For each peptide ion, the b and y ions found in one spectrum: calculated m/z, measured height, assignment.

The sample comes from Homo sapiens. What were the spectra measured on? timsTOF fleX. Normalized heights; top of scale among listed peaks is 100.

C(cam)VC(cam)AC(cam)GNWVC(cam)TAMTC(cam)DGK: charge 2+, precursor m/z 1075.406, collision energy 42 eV
883.365|100 = y8+
1008.348|43 = b8+
1043.396|89 = y9+
1107.417|82 = b9+
1142.464|45 = y10+

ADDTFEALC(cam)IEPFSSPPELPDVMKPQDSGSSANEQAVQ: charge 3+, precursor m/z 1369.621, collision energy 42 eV
863.378|26 = b8+
994.455|46 = y19++
1136.493|19 = b10+
1212.571|100 = y23++
1345.622|25 = b24++

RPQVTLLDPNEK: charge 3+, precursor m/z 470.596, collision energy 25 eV
715.362|33 = y6+
828.446|14 = y7+
923.531|40 = b8+
929.494|100 = y8+
1028.562|33 = y9+

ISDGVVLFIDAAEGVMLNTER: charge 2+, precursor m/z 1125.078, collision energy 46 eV
831.461|24 = b8+
862.445|33 = y7+
919.467|26 = y8+
944.545|100 = b9+
1048.509|34 = y9+
1059.572|38 = b10+
1119.546|52 = y10+
1130.609|33 = b11+
1201.646|71 = b12+
1678.847|50 = y15+

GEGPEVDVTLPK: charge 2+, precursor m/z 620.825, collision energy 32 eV
684.284|32 = b7+
900.504|60 = y8+
997.556|21 = y9+
1054.578|100 = y10+
1094.536|98 = b11+

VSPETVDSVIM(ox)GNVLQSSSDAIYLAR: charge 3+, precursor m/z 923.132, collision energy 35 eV
815.378|58 = b8+
870.933|11 = y16++
908.484|49 = y8+
914.447|11 = b9+
927.475|58 = y17++
977.009|48 = y18++
995.516|50 = y9+
1020.525|12 = y19++
1027.531|100 = b10+
1078.039|68 = y20++
1082.548|49 = y10+
1174.566|36 = b11+
1210.606|50 = y11+

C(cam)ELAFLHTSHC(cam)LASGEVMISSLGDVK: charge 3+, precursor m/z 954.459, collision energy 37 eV
907.403|68 = b16++
945.458|100 = y18++
949.502|38 = y9+
956.938|61 = b17++
1079.000|61 = b19++
1121.054|28 = y21++

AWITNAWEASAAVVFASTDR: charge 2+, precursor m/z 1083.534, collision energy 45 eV
843.415|44 = b7+
894.468|12 = y8+
965.505|100 = y9+
972.457|61 = b8+
1036.542|53 = y10+
1043.495|10 = b9+
1123.574|36 = y11+
1130.526|24 = b10+
1194.611|36 = y12+

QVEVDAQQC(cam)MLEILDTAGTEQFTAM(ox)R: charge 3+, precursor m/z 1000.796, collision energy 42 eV
898.409|78 = y7+
898.427|16 = b8+
906.446|47 = y16++
971.966|40 = y17++
999.456|59 = y8+
1056.478|100 = y9+
1058.457|16 = b9+

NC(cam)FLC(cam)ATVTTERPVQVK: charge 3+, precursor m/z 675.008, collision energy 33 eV
855.505|30 = y7+
867.349|64 = b7+
874.972|31 = y15++
889.422|33 = b15++
954.987|100 = y16++
956.552|66 = y8+
1057.600|14 = y9+
1156.668|87 = y10+

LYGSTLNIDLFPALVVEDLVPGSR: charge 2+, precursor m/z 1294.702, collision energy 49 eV
862.467|58 = b8+
872.447|20 = y8+
971.516|100 = y9+
977.494|22 = b9+
1070.584|51 = y10+
1090.578|20 = b10+

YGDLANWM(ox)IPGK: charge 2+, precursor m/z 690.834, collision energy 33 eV
861.429|70 = y7+
932.466|24 = y8+
967.398|66 = b8+
1045.550|60 = y9+
1080.482|100 = b9+
1160.577|48 = y10+
1217.598|28 = y11+